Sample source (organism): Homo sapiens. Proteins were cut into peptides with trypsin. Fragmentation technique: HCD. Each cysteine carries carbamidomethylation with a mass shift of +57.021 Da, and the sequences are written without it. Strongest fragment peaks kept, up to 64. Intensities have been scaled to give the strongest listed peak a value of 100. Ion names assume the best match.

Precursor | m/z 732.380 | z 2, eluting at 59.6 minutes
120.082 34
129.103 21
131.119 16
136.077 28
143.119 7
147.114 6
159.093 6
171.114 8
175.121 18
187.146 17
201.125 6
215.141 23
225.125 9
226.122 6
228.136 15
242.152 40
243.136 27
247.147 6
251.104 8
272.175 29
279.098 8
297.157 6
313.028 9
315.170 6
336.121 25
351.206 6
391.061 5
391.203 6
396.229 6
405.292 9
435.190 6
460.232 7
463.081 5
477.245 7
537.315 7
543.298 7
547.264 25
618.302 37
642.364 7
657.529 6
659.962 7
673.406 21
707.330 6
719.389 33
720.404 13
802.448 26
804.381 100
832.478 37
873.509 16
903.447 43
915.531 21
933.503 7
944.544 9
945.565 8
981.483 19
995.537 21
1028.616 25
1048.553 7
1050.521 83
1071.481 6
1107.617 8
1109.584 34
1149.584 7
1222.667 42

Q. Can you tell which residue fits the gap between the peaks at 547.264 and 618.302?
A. It works out to 71.038, which fits alanine (A) (residue mass 71.037).

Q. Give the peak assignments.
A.
mz,ion
175.121,y1
460.232,y5
547.264,y6
618.302,y7
804.381,y8
903.447,y9
1050.521,y10
1149.584,y11
171.114,b2
228.136,b3
315.170,b4
297.157,b4-18
396.229,b5-18
543.298,b6-18
642.364,b7-18
143.119,a2
391.203,internal GSVF
120.082,imm F
159.093,imm W

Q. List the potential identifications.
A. GLGSVFVWASGNGGR (99%)